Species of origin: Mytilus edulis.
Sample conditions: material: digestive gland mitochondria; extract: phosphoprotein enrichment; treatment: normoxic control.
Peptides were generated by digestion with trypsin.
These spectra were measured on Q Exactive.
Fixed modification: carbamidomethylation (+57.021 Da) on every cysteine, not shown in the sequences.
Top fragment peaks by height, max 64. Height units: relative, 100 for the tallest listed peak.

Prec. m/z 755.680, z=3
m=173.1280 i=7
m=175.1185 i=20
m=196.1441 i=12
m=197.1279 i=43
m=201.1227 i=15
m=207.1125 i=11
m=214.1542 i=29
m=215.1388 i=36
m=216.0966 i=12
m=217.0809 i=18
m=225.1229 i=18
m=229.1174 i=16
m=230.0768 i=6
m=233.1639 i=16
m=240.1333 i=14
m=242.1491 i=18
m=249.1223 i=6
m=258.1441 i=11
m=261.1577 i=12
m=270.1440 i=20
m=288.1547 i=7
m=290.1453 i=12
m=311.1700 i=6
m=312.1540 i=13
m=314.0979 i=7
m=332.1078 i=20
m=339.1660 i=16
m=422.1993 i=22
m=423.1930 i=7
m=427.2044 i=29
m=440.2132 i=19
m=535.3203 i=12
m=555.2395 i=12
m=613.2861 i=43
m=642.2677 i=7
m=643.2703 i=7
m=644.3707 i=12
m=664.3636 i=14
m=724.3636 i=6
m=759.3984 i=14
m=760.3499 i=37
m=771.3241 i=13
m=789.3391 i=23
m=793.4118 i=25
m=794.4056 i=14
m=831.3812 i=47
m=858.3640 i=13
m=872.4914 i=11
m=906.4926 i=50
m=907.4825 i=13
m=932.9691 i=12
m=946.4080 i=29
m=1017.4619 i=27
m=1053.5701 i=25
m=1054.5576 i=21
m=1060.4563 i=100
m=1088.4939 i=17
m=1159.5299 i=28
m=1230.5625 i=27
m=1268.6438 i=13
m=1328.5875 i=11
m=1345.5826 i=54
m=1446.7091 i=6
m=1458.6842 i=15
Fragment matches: 175.1185 y1, 290.1453 y2, 427.2044 y3, 613.2861 y4, 760.3499 y5, 831.3812 y6, 946.4080 y7, 1060.4563 y8, 1159.5299 y9, 1230.5625 y10, 1345.5826 y11, 1458.6842 y12, 242.1491 b2, 225.1229 b2-NH3, 311.1700 b3-H2O, 312.1540 b3-NH3, 440.2132 b4-H2O, 555.2395 b5-H2O, 642.2677 b6-H2O, 789.3391 b7-H2O, 1088.4939 b10-H2O, 214.1542 a2, 173.1280 int. LS-CO, 201.1227 int. LS, 217.0809 int. SE, 229.1174 int. ID, 230.0768 int. ND, 233.1639 int. FI-CO, 261.1577 int. FI, 314.0979 int. SED-H2O, 332.1078 int. SED
Candidate: QLSEDSFIDAVNDAFWHDR, 0.99
Elemental formula: C100H141N27O34; Calculated monoisotopic mass: 2264.0134 Da; Matched intensity: 57%; Cleavages seen: 13 of 18; Protein: Ubiquinone biosynthesis monooxygenase COQ6, mitochondrial (MEDL_843, A0A8S3PNP3); Species: Mytilus edulis; Stretches of unproven order: Q1-L2, S3-F7